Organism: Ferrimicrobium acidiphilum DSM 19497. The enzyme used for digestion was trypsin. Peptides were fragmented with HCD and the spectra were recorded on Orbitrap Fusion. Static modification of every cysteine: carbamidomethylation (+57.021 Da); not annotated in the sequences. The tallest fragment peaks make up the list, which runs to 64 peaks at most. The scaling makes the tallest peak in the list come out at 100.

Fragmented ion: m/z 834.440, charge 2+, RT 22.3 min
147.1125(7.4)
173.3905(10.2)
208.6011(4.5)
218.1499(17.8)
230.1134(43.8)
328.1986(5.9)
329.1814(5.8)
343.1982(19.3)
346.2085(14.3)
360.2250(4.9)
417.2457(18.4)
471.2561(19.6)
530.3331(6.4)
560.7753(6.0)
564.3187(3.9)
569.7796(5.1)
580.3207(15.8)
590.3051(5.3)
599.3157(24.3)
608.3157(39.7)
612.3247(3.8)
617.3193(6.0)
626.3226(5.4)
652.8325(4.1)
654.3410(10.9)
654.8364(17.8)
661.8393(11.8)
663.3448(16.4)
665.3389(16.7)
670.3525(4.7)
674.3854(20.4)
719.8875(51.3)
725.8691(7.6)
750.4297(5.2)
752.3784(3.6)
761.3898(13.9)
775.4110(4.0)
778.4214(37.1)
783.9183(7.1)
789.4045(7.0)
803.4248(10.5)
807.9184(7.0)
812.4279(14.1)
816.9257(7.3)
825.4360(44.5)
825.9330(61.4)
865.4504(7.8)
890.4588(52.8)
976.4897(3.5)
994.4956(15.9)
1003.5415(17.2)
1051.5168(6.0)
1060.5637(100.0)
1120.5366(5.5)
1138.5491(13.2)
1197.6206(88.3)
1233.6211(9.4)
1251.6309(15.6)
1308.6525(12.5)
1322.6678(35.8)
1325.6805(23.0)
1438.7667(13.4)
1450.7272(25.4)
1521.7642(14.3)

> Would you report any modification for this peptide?
No modification to report.

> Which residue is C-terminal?
K, that is, lysine.

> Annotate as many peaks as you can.
147.1125 -> y1 +K | 218.1499 -> y2 +A | 346.2085 -> y3 +Q | 417.2457 -> y4 +A | 530.3331 -> y5 +L | 674.3854 -> y7 +GS | 803.4248 -> y8 +E | 890.4588 -> y9 +S | 1003.5415 -> y10 +I | 1060.5637 -> y11 +G | 1197.6206 -> y12 +H | 599.3157 -> y12(2+) | 1325.6805 -> y13 +Q | 663.3448 -> y13(2+) | 1438.7667 -> y14 +I | 719.8875 -> y14(2+) | 783.9183 -> y15(2+) +Q | 230.1134 -> b2 +TQ | 343.1982 -> b3 +I | 471.2561 -> b4 +Q | 608.3157 -> b5 +H | 665.3389 -> b6 +G | 778.4214 -> b7 +I | 865.4504 -> b8 +S | 994.4956 -> b9 +E | 1051.5168 -> b10 +G | 1138.5491 -> b11 +S | 569.7796 -> b11(2+) | 1251.6309 -> b12 +L | 626.3226 -> b12(2+) | 1322.6678 -> b13 +A | 661.8393 -> b13(2+) | 1450.7272 -> b14 +Q | 725.8691 -> b14(2+) | 1521.7642 -> b15 +A | 761.3898 -> b15(2+) | 328.1986 -> y3-18 | 329.1814 -> y3-17 | 1308.6525 -> y13-17 | 654.3410 -> y13-18(2+) | 654.8364 -> y13-17(2+) | 590.3051 -> b5-18 | 976.4897 -> b9-18 | 1120.5366 -> b11-18 | 560.7753 -> b11-18(2+) | 1233.6211 -> b12-18 | 617.3193 -> b12-18(2+) | 652.8325 -> b13-18(2+) | 752.3784 -> b15-18(2+) | 580.3207 -> a5 | 750.4297 -> a7 | 825.4360 -> prec-18(2+) | 825.9330 -> prec-17(2+)

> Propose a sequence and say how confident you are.
1. TQIQHGISEGSLAQAK - 99%

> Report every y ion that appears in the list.
y1, y2, y3, y4, y5, y7, y8, y9, y10, y11, y12, y13, y14 and y15.

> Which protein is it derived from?
Serine/threonine phosphatase stp (stp2, A0A0D8FTE3), residues 356 to 371.